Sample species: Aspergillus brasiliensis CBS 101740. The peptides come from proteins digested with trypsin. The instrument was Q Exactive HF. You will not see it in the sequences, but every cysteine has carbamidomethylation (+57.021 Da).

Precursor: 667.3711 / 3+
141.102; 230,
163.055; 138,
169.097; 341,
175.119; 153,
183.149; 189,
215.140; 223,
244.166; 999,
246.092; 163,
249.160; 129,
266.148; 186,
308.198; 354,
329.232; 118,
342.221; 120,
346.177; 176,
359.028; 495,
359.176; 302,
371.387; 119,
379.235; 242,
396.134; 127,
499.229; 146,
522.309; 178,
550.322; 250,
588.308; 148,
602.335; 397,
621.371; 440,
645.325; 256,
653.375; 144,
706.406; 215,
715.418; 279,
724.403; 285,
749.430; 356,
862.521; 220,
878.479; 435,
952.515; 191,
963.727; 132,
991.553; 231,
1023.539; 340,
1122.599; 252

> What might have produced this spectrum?
APPLPFTIADVYLMNIPK
Reliability: 0.99

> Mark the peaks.
141.102,a2
169.097,b2
215.140,int(TI)
244.166,y2
246.092,int(MN)
266.148,b3
308.198,int(PPL)
346.177,int(PFT)
359.176,int(LMN)
379.235,b4
602.335,y5
645.325,int(PFTIAD)
715.418,y6
724.403,b7
878.479,y7
1023.539,b10